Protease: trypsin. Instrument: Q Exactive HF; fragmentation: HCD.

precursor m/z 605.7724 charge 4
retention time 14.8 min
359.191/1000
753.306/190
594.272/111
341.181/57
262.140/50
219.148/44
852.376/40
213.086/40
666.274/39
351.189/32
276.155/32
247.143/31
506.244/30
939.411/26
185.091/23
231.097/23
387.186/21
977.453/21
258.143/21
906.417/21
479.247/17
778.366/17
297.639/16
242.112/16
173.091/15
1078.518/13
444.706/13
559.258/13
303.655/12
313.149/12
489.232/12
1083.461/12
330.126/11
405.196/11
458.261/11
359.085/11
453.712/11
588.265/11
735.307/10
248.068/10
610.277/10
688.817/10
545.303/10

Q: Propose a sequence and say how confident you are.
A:
#1 RGHQDPSQATGTTGSSVSC[Carbamidomethyl]TEEK (confidence 99%)

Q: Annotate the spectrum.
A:
ion	m/z
y2	276.155
y3	405.196
y4	506.244
y5	666.274
y6	753.306
y7	852.376
y8	939.411
y10	1083.461
b3	351.189
b4	479.247
b5	594.272
b5^2+	297.639
b7	778.366
b8	906.417
b8^2+	453.712
b9	977.453
b9^2+	489.232
b10	1078.518
y2-H2O	258.143
y3-H2O	387.186
y6-H2O	735.307
b8-H2O^2+	444.706
b11-H2O^2+	559.258
b12-NH3^2+	610.277
b14-H2O^2+	688.817
int PSQ	313.149

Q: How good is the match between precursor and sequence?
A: That is an error of -2.7 ppm, since the calculated m/z is 605.7740.

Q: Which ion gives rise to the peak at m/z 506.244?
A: m/z 506.244 is assigned as y4, that is, the last 4 residues (TEEK), charge 1+.